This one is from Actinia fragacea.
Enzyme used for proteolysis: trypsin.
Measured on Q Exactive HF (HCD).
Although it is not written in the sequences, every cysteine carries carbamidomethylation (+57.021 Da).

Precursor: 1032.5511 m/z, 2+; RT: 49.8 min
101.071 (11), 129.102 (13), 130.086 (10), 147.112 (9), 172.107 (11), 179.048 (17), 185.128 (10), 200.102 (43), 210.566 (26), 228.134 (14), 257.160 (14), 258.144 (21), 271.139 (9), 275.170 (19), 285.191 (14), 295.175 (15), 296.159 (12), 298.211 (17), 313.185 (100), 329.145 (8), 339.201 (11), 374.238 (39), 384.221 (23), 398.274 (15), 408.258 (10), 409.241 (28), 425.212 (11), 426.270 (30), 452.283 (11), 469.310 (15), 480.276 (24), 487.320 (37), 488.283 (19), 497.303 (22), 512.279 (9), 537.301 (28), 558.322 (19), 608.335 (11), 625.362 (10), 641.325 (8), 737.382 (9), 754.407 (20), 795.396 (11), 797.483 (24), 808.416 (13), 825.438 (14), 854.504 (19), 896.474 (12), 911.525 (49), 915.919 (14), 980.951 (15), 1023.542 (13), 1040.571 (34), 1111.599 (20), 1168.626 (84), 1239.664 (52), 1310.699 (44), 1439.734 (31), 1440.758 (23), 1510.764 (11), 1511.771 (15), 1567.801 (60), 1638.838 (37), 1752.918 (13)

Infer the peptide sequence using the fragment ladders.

The precursor has m/z 1032.5511 and charge 2+, which gives a neutral mass of 2063.088 Da.

Series: y; read from: C-terminus; start: water plus a proton (19.018):
y1 147.112: +128.094 = K
y2 275.170: +128.058 = Q
y3 374.238: +99.068 = V
y4 487.320: +113.082 = L/I
y ion 797.483: +310.163 = a gap, left open
y ion 854.504: +57.021 = G
y ion 911.525: +57.021 = G
y ion 1040.571: +129.046 = E
y ion 1111.599: +71.028 = A
y ion 1168.626: +57.027 = G
y ion 1239.664: +71.038 = A
y ion 1310.699: +71.035 = A
y ion 1439.734: +129.035 = E
y ion 1510.764: +71.030 = A
y ion 1567.801: +57.037 = G
y ion 1638.838: +71.037 = A
From: last y ion; to: whole peptide (MH+); difference: 425.26 = a gap, left open

b ions: N-terminus first, starting mass one proton (1.007):
b2 200.102: +199.095 = possibly A + Q
b3 313.185: +113.083 = L/I
b4 426.270: +113.085 = L/I
b5 497.303: +71.033 = A
b ion 625.362: +128.059 = possibly Q, or A + G
b ion 754.407: +129.045 = E
b ion 825.438: +71.031 = A
b ion 896.474: +71.036 = A

Result: [199.095]LLAGAEAAGAEGG[310.163]LVQK, incomplete where a mass is shown. L is written for L/I.

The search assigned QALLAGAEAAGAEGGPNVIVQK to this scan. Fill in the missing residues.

Gap 199.095 -> QA (199.096)
Gap 310.163 -> PNV (310.164)
Total: 2063.101 Da calculated, 2063.088 Da from the precursor.

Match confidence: very high, 99%
Peak identities: 101.071 [a1], 129.102 [y1-18], 130.086 [y1-17], 147.112 [y1], 172.107 [a2], 185.128 [int. AL], 200.102 [b2], 228.134 [int. VQ], 257.160 [y2-18], 258.144 [y2-17], 271.139 [int. AAGA], 275.170 [y2], 285.191 [a3], 295.175 [b3-18], 296.159 [b3-17], 298.211 [int. ALL], 313.185 [b3], 329.145 [int. AGAE], 374.238 [y3], 398.274 [a4], 408.258 [b4-18], 409.241 [b4-17], 426.270 [b4], 469.310 [y4-18], 480.276 [b5-17], 487.320 [y4], 497.303 [b5], 537.301 [b6-17], 608.335 [b7-17], 625.362 [b7], 737.382 [b8-17], 754.407 [b8], 797.483 [y7], 808.416 [b9-17], 825.438 [b9], 854.504 [y8], 896.474 [b10], 911.525 [y9], 1023.542 [precursor-18^2+], 1040.571 [y10], 1111.599 [y11], 1168.626 [y12], 1239.664 [y13], 1310.699 [y14], 1439.734 [y15], 1510.764 [y16], 1511.771 [y16 isotope], 1567.801 [y17], 1638.838 [y18]